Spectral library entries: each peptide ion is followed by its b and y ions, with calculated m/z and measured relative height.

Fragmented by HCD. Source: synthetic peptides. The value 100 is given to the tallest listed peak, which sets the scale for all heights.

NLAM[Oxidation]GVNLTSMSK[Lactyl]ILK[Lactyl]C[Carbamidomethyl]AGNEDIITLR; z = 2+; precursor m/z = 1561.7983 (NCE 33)
175.1190 100 y1
228.1343 58 b2
389.2507 61 y3
615.4188 62 y5
1101.5898 58 y10

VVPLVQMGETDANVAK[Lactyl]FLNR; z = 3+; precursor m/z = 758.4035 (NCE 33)
175.1190 16 y1
199.1441 10 b2
289.1619 17 y2
296.1969 6 b3
375.2189 5 y5(2+)
402.2459 16 y3
409.2809 6 b4
410.7374 3 y6(2+)
508.3493 3 b5
549.3143 43 y4
636.4079 3 b6
749.4304 48 y5
767.4484 4 b7
820.4676 100 y6
919.5359 17 y7
1033.5789 17 y8
1038.0331 2 y18(2+)
1054.5602 2 b10
1104.6160 8 y9
1169.5870 2 b11
1219.6429 4 y10
1240.6241 4 b12
1320.6907 7 y11
1354.6671 2 b13
1449.7333 2 y12
1506.7546 8 y13
1524.7727 2 b15
1637.7952 3 y14

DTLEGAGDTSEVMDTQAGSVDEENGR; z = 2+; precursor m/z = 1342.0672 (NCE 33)
175.1190 48 y1
217.0819 30 b2
232.1404 18 y2
330.1660 17 b3
346.1833 43 y3
459.2086 17 b4
475.2259 33 y4
604.2686 79 y5
719.2955 55 y6
818.3639 19 y7
905.3959 34 y8
962.4174 100 y9
1033.4545 72 y10
1161.5131 19 y11
1262.5608 51 y12
1508.6282 62 y14

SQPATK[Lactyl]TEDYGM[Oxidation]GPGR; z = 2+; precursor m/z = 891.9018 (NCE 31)
175.1190 52 y1
216.0979 73 b2
313.1506 1 b3
329.1932 34 y3
384.1878 5 b4
386.2146 100 y4
458.2245 4 b8(2+)
485.2354 22 b5
533.2501 4 y5
590.2715 16 y6
700.3115 29 y12(2+)
735.8301 4 y13(2+)
753.3348 35 y7
784.3565 61 y14(2+)
786.3992 13 b7
868.3618 7 y8
997.4044 20 y9
1098.4520 17 y10
1298.5681 16 y11
1399.6158 18 y12
1470.6530 9 y13

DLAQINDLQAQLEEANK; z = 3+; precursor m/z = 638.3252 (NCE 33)
147.1128 26 y1
229.1183 100 b2
261.1557 28 y2
300.1554 40 b3
332.1928 35 y3
428.2140 49 b4
461.2354 36 y4
541.2980 26 b5
590.2780 65 y5
655.3409 8 b6
703.3621 94 y6
770.3679 43 b7
831.4207 32 y7
883.4520 11 b8
902.4578 94 y8
1011.5106 6 b9
1030.5164 27 y9
1143.6005 5 y10
1372.6703 12 y12

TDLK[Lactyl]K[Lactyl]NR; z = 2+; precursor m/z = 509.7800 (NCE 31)
175.1190 13 y1
217.0819 52 b2
289.1619 32 y2
330.1660 10 b3
345.2007 11 y4(2+)
401.7427 36 y5(2+)
459.2562 4 y6(2+)
489.2780 100 y3
530.2820 5 b4
689.3940 78 y4
730.3981 2 b5
802.4781 63 y5
917.5051 17 y6

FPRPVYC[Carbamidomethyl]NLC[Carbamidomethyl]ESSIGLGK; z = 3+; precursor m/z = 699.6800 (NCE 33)
147.1128 15 y1
204.1343 57 y2
244.1656 4 y5(2+)
245.1284 3 b2
299.1790 5 b5(2+)
317.2183 17 y3
374.2398 76 y4
380.7107 8 b6(2+)
401.2296 15 b3
460.7260 15 b7(2+)
475.7342 7 y9(2+)
487.3239 23 y5
517.7474 25 b8(2+)
574.2895 22 b9(2+)
574.3559 24 y6
597.3508 51 b5
654.3048 5 b10(2+)
661.3879 58 y7
760.4141 68 b6
790.4305 63 y8
920.4447 25 b7
950.4612 100 y9
975.4822 7 y17(2+)
1034.4877 87 b8
1063.5452 16 y10
1147.5717 31 b9
1177.5881 12 y11
1307.6024 3 b10

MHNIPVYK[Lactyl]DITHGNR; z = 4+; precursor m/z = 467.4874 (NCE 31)
175.1190 34 y1
192.0784 1 b3(2+)
233.1295 3 y6(3+)
269.1067 23 b2
289.1619 4 y2
292.6486 5 y5(2+)
297.1469 17 b5(2+)
338.1772 8 y8(3+)
346.1833 22 y3
346.6811 1 b6(2+)
349.1906 9 y6(2+)
383.1496 32 b3
392.5316 15 y9(3+)
406.7041 4 y7(2+)
425.5544 1 y10(3+)
457.9054 13 y11(3+)
483.2422 19 y4
496.2337 61 b4
506.7621 43 y8(2+)
584.2899 28 y5
588.2938 100 y9(2+)
593.2864 25 b5
637.8280 13 y10(2+)
686.3544 5 y11(2+)
692.3549 14 b6
697.3740 12 y6
812.4009 26 y7
855.4182 1 b7
1012.5170 8 y8
1175.5803 2 y9

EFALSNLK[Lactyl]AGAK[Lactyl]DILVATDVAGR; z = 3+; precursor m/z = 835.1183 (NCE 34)
175.1190 33 y1
277.1183 14 b2
303.1775 12 y3
348.1554 29 b3
402.2459 43 y4
548.2715 13 b5
618.3206 55 y6
689.3577 100 y7
775.3985 17 b7
788.4261 96 y8
901.5101 79 y9
975.5146 15 b8
1129.6212 30 y11
1174.6102 17 b11

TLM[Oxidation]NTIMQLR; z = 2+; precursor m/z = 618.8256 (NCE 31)
175.1190 74 y1
215.1390 70 b2
288.2030 28 y2
362.1744 6 b3
381.2206 1 y6(2+)
416.2616 28 y3
438.2420 3 y7(2+)
511.7597 15 y8(2+)
547.3021 67 y4
568.3018 9 y9(2+)
577.2650 5 b5
660.3862 33 y5
690.3491 5 b6
875.4767 100 y7
1022.5121 37 y8

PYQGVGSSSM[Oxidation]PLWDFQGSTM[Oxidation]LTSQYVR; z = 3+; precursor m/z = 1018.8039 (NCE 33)
175.1190 87 y1
261.1234 50 b2
274.1874 25 y2
389.1819 62 b3
437.2507 47 y3
446.2034 31 b4
545.2719 35 b5
565.3093 35 y4
652.3413 78 y5
689.3253 18 b7
753.3890 93 y6
863.3893 11 b9
866.4730 69 y7
1010.4247 51 b10
1013.5084 22 y8
1114.5562 31 y9
1201.5881 37 y10
1220.5616 34 b12
1258.6096 100 y11
1386.6682 34 y12
1648.7635 15 y14